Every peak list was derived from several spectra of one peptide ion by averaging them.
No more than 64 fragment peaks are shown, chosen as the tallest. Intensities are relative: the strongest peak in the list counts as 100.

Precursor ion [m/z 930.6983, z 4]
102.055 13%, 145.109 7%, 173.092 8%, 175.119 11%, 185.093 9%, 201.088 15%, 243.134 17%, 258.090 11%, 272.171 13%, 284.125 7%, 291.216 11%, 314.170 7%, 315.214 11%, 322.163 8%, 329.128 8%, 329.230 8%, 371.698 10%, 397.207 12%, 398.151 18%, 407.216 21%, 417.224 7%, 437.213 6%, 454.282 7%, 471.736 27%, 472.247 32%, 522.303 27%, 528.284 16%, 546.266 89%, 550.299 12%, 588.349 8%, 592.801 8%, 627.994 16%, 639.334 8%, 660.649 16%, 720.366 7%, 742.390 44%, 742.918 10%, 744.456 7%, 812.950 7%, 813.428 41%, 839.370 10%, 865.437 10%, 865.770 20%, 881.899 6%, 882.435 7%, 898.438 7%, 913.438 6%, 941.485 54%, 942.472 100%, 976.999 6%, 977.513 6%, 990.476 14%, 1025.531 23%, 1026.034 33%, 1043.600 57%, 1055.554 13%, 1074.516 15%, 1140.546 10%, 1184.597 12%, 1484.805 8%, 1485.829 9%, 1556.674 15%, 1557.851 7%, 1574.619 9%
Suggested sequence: (+144.10)-GNTEPVAELEATTDPAPC(+57.02)AS(+79.97)PSSAVPTTK(+144.10)PAER (high)
Elemental formula: C148[13C]6H252N41[15N]2O59PS
Intensity explained: 71%
Bond coverage: 14 of 32
From protein: Nuclear receptor corepressor 1 (Ncor1, Q60974)
Position in protein: 760-792
Taxon: Mus musculus
Residues whose order the peaks leave open: G1-T3, P5-V6, A11-D14, P15-A16, P17-S20, P21-V25, P26-T28, P30-E32
Ions assigned: 102.06 imm. E, 145.11 intact tag, 173.09 internal AT, 175.12 y1, 185.09 internal PS, 201.09 internal AE, 243.13 internal EL, 258.09 internal PC(+57.02), 284.13 internal DPA, 314.17 internal AEL, 329.13 internal APC(+57.02), 397.21 internal EPVA, 417.22 b3, 472.25 y4, 522.30 y8^2+, 546.27 b4, 639.33 internal PVAELE, 660.65 y17^3+, 742.39 b6, 742.92 y13^2+, 744.46 y5, 812.95 y15-H3PO4^2+, 813.43 b7, 941.49 y17-H3PO4^2+, 942.47 b8, 977.00 y18-H3PO4^2+, 977.51 y18-H3PO4^2+ isotope, 990.48 y17^2+, 1025.53 y19-H3PO4^2+, 1026.03 y19-H3PO4^2+ isotope, 1043.60 y8, 1055.55 b9, 1074.52 y19^2+, 1184.60 b10, 1484.81 y13, 1485.83 y13 isotope

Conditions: Sample origin: Mus musculus. The method of fragmentation was HCD.